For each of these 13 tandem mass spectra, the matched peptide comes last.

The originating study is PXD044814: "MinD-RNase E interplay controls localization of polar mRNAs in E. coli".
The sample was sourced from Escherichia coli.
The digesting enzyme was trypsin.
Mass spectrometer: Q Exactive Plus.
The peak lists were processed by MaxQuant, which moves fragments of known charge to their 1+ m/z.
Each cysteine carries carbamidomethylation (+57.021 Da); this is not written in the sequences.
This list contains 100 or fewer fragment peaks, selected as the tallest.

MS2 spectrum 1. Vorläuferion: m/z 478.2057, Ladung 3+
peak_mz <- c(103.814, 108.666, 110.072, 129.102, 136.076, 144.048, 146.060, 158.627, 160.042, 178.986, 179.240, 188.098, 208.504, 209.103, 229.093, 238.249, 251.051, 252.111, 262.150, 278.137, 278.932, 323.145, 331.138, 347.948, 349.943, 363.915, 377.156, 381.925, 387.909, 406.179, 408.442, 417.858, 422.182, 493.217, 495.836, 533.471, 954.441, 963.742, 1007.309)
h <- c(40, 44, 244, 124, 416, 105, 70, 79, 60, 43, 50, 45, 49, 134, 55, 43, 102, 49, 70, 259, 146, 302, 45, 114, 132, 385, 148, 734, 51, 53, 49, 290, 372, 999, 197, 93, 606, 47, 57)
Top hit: AHNPYGDGQACSR
Match probability: 90%
Modified residues: only the fixed ones; Elemental formula: C57H85N21O21S; Theoretical neutral mass: 1431.5950 Da; Intensity explained: 37%; Cleavages seen: 5 of 12; Neutral mass: 1431.595 Da
Identified fragments: 110.072 imm(H); 136.076 imm(Y); 209.103 b(2); 262.150 y(2); 323.145 b(3); 331.138 y(6)-17^2; 422.182 y(3); 493.217 y(4)

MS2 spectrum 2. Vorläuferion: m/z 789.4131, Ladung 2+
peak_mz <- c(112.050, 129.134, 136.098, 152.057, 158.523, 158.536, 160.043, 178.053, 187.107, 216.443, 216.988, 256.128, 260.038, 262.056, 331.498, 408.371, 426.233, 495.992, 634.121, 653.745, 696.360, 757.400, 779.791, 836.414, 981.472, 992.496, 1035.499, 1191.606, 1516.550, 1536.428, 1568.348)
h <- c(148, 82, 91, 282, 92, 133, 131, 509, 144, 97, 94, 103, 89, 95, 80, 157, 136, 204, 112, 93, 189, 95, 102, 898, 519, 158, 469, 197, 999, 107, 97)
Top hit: SVSLGVAQPDAYKDK
Match probability: 90%
Modified residues: none; Elemental formula: C69H112N18O24; Theoretical neutral mass: 1576.8097 Da; Intensity explained: 32%; Cleavages seen: 4 of 14; Neutral mass: 1576.812 Da
Identified fragments: 187.107 b(2); 256.128 b(3)-18; 426.233 b(5)-18; 696.360 y(13)^2; 836.414 y(7); 1035.499 y(9); 1191.606 y(11)

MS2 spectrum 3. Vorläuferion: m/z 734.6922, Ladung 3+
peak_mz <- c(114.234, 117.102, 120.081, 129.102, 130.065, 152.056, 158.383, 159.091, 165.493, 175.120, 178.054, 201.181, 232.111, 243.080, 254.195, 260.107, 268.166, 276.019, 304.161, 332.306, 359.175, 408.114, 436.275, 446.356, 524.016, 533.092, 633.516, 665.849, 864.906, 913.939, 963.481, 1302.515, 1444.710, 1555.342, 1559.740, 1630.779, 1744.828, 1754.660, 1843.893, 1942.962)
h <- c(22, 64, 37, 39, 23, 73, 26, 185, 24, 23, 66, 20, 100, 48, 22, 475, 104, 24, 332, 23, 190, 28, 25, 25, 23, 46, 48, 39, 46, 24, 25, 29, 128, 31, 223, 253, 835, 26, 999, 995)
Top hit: VCVVNADDALTMPIRGADER
Match probability: 90%
Modified residues: only the fixed ones; Elemental formula: C90H152N28O32S2; Theoretical neutral mass: 2201.0569 Da; Intensity explained: 80%; Cleavages seen: 8 of 19; Neutral mass: 2201.055 Da
Identified fragments: 175.120 y(1); 232.111 a(2); 260.107 b(2); 304.161 y(2); 359.175 b(3); 913.939 y(17)-17^2; 963.481 y(18)-17^2; 1444.710 y(13); 1559.740 y(14); 1630.779 y(15); 1744.828 y(16); 1843.893 y(17); 1942.962 y(18)

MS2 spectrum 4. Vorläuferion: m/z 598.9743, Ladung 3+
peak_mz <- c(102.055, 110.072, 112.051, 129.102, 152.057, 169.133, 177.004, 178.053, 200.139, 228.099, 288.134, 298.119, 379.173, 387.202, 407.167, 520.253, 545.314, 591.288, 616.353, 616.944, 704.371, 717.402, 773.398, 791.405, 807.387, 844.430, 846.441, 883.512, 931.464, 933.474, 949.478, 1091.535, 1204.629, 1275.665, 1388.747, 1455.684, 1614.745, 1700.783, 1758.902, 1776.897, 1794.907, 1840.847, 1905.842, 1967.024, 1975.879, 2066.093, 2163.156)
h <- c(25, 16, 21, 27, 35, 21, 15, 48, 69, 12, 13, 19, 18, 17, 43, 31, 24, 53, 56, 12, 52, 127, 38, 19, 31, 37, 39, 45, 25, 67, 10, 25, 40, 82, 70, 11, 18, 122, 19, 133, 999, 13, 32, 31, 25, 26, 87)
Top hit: [-17.0265]-QASHLALSASETAQRGGK
Match probability: 99%
Modified residues: cyclisation to pyroglutamate on the N-terminus; Elemental formula: C74H123N25O27; Theoretical neutral mass: 1793.9020 Da; Intensity explained: 69%; Cleavages seen: 10 of 17; Neutral mass: 1793.901 Da
Identified fragments: 102.055 imm(E); 110.072 imm(H); 129.102 y(1)-18; 379.173 a(4); 387.202 b(8)-18^2; 407.167 b(4); 520.253 b(5); 545.314 y(5); 591.288 b(6); 616.353 y(6); 704.371 b(7); 717.402 y(7); 773.398 b(8)-18; 791.405 b(8); 844.430 b(9)-18; 846.441 y(8); 931.464 b(10)-18; 933.474 y(9); 949.478 b(10); 1091.535 y(11); 1204.629 y(12); 1275.665 y(13); 1388.747 y(14); 1794.907 precursor

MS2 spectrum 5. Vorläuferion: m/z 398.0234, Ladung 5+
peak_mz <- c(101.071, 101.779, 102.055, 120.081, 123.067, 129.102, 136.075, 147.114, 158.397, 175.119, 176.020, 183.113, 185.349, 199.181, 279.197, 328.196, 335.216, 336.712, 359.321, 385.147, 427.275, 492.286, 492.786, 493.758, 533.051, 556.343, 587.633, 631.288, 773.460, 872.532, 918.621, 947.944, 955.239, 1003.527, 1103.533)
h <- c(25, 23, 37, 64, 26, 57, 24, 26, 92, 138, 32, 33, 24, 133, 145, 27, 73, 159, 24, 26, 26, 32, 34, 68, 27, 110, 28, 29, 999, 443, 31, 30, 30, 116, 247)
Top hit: LIGHHIADEQVTDILRR
Match probability: 90%
Modified residues: none; Elemental formula: C86H144N28O26; Theoretical neutral mass: 1985.0807 Da; Intensity explained: 66%; Cleavages seen: 6 of 16; Neutral mass: 1985.081 Da
Identified fragments: 101.071 imm(Q); 102.055 imm(E); 175.119 y(1); 199.181 a(2); 279.197 y(4)^2; 328.196 y(5)-17^2; 336.712 y(5)^2; 427.275 y(3)-17; 492.286 y(8)-17^2; 492.786 y(8)-17^2+i; 493.758 b(9)^2; 773.460 y(6); 872.532 y(7)

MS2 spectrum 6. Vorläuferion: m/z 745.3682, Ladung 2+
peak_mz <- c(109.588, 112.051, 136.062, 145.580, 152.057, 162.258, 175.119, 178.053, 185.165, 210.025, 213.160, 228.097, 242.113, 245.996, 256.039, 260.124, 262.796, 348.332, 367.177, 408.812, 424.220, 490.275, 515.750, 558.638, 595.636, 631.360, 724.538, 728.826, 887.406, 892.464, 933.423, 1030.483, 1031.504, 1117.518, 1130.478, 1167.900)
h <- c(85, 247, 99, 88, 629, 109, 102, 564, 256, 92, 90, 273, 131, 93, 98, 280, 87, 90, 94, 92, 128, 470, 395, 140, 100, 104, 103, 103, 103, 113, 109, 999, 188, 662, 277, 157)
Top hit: TASISPDVNDPAFR
Match probability: 90%
Modified residues: none; Elemental formula: C64H100N18O23; Theoretical neutral mass: 1488.7209 Da; Intensity explained: 39%; Cleavages seen: 5 of 13; Neutral mass: 1488.722 Da
Identified fragments: 175.119 y(1); 242.113 b(3)-18; 260.124 b(3); 490.275 y(4); 515.750 y(9)^2; 1030.483 y(9); 1117.518 y(10)

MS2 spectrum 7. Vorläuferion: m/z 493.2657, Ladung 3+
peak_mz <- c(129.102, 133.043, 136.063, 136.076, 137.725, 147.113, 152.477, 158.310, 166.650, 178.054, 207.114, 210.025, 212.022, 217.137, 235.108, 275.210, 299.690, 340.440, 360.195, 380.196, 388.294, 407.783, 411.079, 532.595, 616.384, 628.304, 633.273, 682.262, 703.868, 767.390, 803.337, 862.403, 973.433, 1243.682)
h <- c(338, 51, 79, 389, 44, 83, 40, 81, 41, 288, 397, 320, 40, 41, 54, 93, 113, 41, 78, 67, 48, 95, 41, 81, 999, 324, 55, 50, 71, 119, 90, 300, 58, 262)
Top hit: AYNRELDPMIKK
Match probability: 99%
Modified residues: none; Elemental formula: C65H108N18O19S; Theoretical neutral mass: 1476.7759 Da; Intensity explained: 58%; Cleavages seen: 6 of 11; Neutral mass: 1476.775 Da
Identified fragments: 129.102 y(1)-18; 136.076 imm(Y); 147.113 y(1); 207.114 a(2); 235.108 b(2); 275.210 y(2); 388.294 y(3); 616.384 y(5); 703.868 y(11)^2; 862.403 b(7); 1243.682 y(10)

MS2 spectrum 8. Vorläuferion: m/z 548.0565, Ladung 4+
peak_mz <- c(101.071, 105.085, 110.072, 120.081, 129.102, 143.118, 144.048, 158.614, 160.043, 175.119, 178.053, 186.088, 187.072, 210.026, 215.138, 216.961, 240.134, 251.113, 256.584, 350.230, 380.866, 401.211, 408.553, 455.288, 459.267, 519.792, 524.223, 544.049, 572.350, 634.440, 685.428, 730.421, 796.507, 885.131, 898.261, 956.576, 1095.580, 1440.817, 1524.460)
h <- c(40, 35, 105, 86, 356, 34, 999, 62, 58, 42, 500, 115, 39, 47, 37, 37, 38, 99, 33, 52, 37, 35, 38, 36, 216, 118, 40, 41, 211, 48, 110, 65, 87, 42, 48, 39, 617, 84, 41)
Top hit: [+42.0106]-AHIEKQAGELQEKLIAVNR
Match probability: 90%
Modified residues: acetylation on the N-terminus; Elemental formula: C95H161N29O30; Theoretical neutral mass: 2188.1964 Da; Intensity explained: 23%; Cleavages seen: 7 of 18; Neutral mass: 2188.197 Da
Identified fragments: 101.071 imm(Q); 110.072 imm(H); 175.119 y(1); 251.113 b(2); 459.267 y(4); 519.792 y(18)^4; 572.350 y(5); 685.428 y(6); 796.507 y(7)-17; 1440.817 y(13)

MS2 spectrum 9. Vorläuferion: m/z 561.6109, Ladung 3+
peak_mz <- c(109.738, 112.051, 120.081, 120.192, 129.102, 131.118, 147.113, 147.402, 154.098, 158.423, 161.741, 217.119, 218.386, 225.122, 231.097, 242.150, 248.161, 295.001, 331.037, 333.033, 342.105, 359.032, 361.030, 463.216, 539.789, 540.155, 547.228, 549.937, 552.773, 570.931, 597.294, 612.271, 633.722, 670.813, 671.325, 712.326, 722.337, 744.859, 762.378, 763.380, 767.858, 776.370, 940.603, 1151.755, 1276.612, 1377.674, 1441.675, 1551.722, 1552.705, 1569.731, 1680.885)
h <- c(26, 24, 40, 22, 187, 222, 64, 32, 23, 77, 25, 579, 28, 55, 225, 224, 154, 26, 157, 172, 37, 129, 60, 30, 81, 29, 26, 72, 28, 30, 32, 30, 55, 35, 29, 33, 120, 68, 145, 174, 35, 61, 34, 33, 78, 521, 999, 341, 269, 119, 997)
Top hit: IQTM[+15.9949]DNQADRFVTK
Match probability: 99%
Modified residues: oxidation on M4; Elemental formula: C70H115N21O25S; Theoretical neutral mass: 1681.8094 Da; Intensity explained: 45%; Cleavages seen: 7 of 13; Neutral mass: 1681.811 Da
Identified fragments: 120.081 imm(F); 129.102 y(1)-18; 147.113 y(1); 225.122 b(2)-17; 242.150 b(2); 248.161 y(2); 539.789 y(9)^2; 597.294 y(10)^2; 670.813 y(11)^2; 712.326 y(12)-18^2; 776.370 y(13)-18^2; 1377.674 y(12)-64; 1441.675 y(12); 1551.722 y(13)-18; 1552.705 y(13)-17; 1569.731 y(13)

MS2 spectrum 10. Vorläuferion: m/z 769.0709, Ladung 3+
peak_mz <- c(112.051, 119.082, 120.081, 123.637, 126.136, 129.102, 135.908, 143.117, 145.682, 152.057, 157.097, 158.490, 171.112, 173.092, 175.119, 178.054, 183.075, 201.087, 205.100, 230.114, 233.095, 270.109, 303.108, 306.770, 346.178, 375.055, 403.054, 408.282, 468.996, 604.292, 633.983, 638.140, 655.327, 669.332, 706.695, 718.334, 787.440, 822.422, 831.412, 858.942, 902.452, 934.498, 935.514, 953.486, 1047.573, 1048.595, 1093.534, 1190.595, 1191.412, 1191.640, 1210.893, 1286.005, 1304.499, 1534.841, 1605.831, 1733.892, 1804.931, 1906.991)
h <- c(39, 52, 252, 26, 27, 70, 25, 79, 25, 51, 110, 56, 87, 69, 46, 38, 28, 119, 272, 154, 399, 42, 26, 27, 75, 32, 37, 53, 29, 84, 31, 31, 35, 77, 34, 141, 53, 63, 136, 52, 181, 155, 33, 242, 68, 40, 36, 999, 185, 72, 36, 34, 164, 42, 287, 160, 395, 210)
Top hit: AVTQTAQACDLVIFGAKGDLAR
Match probability: 90%
Modified residues: only the fixed ones; Elemental formula: C99H165N29O32S; Theoretical neutral mass: 2304.1896 Da; Intensity explained: 28%; Cleavages seen: 8 of 21; Neutral mass: 2304.191 Da
Identified fragments: 120.081 imm(F); 143.117 a(2); 171.112 b(2); 175.119 y(1); 787.440 y(8); 858.942 y(16)-17^2; 934.498 y(9); 953.486 y(18)^2; 1605.831 y(15); 1733.892 y(16); 1804.931 y(17)

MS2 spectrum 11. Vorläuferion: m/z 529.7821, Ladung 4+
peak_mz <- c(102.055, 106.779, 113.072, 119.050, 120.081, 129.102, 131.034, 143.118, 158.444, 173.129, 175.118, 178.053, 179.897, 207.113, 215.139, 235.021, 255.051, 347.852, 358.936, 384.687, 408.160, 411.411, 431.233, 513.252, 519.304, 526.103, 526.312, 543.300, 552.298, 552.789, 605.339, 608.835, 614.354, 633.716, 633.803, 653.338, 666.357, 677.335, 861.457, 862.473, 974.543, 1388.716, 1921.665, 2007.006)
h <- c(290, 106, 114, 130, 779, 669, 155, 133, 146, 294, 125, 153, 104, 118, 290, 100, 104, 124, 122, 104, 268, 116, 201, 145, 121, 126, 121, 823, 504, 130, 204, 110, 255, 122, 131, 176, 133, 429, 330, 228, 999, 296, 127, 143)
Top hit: KALTEANGDIELAIENMRK
Match probability: 90%
Modified residues: none; Elemental formula: C89H154N26O31S; Theoretical neutral mass: 2115.0994 Da; Intensity explained: 48%; Cleavages seen: 8 of 18; Neutral mass: 2115.099 Da
Identified fragments: 102.055 imm(E); 129.102 y(1)-18; 431.233 y(7)^2; 543.300 y(9)-18^2; 552.298 y(9)^2; 608.835 y(10)^2; 614.354 b(6); 666.357 y(11)^2; 677.335 y(5); 861.457 y(7); 974.543 y(8); 1388.716 y(12)

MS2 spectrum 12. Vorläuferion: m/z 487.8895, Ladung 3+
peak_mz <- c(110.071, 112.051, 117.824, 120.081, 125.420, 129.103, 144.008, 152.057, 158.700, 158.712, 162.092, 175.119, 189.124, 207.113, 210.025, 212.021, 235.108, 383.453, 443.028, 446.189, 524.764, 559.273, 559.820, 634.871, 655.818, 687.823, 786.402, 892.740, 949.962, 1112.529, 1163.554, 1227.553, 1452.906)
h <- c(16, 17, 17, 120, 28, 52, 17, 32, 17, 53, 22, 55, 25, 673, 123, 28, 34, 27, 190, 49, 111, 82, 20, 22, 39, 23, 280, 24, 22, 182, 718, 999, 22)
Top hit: SFDGRGNYSM[+15.9949]GVR
Match probability: 90%
Modified residues: oxidation on M10; Elemental formula: C60H92N20O21S; Theoretical neutral mass: 1460.6467 Da; Intensity explained: 69%; Cleavages seen: 4 of 12; Neutral mass: 1460.647 Da
Identified fragments: 120.081 imm(F); 175.119 y(1); 207.113 a(2); 235.108 b(2); 655.818 y(12)-64^2; 687.823 y(12)^2; 1112.529 y(10); 1163.554 y(11)-64; 1227.553 y(11)

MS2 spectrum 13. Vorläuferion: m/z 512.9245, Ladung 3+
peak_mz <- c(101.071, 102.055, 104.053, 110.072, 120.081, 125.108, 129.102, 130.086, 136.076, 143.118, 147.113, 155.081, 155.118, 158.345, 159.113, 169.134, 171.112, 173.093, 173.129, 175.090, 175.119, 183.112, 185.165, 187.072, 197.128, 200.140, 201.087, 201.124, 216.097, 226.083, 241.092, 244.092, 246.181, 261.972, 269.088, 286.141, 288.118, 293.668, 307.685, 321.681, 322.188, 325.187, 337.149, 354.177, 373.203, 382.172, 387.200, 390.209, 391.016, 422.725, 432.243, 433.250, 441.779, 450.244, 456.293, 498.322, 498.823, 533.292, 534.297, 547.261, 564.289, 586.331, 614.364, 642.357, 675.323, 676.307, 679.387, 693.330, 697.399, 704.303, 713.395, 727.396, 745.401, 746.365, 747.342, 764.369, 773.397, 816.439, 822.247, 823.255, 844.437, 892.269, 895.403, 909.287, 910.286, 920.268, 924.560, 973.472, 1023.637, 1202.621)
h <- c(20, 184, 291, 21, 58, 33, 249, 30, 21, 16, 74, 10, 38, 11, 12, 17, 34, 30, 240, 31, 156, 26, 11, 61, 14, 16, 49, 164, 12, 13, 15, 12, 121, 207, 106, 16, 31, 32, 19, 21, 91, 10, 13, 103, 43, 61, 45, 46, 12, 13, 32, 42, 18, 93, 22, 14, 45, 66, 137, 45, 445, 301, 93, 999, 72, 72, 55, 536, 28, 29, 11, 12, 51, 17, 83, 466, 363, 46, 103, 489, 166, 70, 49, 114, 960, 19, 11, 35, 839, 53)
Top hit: IRSVGEMAENQFR
Match probability: 98%
Modified residues: none; Elemental formula: C64H105N21O21S; Theoretical neutral mass: 1535.7515 Da; Intensity explained: 47%; Cleavages seen: 8 of 12; Neutral mass: 1535.752 Da
Identified fragments: 101.071 imm(Q); 102.055 imm(E); 104.053 imm(M); 120.081 imm(F); 173.093 internal AE-28; 175.119 y(1); 187.072 internal GE; 201.087 internal AE; 216.097 internal EN-28; 226.083 internal EN-18; 244.092 internal EN; 286.141 internal VGE; 321.681 b(6)^2; 322.188 y(2); 387.200 b(7)^2; 422.725 b(8)^2; 450.244 y(3); 456.293 b(4); 547.261 y(4)-17; 564.289 y(4); 614.364 a(6); 642.357 b(6); 675.323 y(5)-18; 676.307 y(5)-17; 693.330 y(5); 745.401 a(7); 746.365 y(6)-18; 747.342 y(6)-17; 764.369 y(6); 773.397 b(7); 816.439 a(8); 844.437 b(8); 895.403 y(7); 973.472 b(9)